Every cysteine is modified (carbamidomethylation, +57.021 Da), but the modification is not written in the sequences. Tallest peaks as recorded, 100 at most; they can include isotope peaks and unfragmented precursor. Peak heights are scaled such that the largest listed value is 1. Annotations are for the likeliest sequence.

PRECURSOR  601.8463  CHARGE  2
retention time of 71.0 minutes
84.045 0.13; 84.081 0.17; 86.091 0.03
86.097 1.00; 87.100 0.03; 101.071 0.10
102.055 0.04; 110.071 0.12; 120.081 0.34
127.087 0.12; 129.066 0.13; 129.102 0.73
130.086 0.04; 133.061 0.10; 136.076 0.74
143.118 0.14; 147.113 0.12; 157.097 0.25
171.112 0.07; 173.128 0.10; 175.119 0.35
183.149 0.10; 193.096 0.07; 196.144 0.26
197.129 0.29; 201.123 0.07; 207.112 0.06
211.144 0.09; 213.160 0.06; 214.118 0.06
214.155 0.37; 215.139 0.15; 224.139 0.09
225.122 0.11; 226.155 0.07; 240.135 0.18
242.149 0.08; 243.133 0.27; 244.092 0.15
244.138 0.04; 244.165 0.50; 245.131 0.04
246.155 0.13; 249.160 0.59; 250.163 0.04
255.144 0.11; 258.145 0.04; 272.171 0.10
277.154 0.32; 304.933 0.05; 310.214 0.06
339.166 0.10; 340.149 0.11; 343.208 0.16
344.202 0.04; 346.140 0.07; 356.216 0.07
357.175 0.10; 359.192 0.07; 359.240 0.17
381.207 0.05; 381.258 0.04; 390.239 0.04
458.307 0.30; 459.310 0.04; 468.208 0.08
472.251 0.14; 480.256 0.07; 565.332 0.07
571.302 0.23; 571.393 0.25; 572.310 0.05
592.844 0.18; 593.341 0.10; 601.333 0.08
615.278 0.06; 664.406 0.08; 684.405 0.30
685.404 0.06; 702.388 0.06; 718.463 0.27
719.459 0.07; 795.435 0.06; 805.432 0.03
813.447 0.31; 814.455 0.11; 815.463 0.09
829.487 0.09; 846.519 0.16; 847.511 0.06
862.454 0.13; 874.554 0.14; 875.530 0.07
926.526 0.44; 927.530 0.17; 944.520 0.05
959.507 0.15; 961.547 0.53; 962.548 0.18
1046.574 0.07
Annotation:
Imm-Q-NH3: 84.045
Imm-L/I: 86.097
Imm-L/I isotope: 87.100
a(1): 101.071
Imm-F: 120.081
y(1): 175.119
a(2): 214.155
b(2)-H2O: 224.139
b(2)-NH3: 225.122
b(2): 242.149
y(2): 246.155
b(3)-H2O: 339.166
b(3)-NH3: 340.149
b(3): 357.175
y(3): 359.240
y(4): 458.307
y(4) isotope: 459.310
b(4)-NH3: 468.208
y(5): 571.393
precursor-H2O++: 592.844
precursor-H2O++ isotope: 593.341
b(5)-NH3: 615.278
y(6): 718.463
y(7)-NH3: 829.487
y(7): 846.519
y(8)-NH3: 944.520
y(8): 961.547
y(8) isotope: 962.548
Top hit: QIDQFLVIAR, almost certain
PTMs: none
Molecular formula: C55H91N15O15
Precursor mass error: -3.2 ppm
Backbone bonds with an ion: 8 of 9
Protein match: Uncharacterized protein (DPMN_101704, A0A9D4LI85)
Position in protein: 194-203
Protein's organism: Dreissena polymorpha

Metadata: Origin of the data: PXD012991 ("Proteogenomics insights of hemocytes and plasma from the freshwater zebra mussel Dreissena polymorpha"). The biological material was derived from Dreissena polymorpha. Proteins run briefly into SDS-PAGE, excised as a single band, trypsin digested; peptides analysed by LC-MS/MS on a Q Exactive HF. The protease used was trypsin.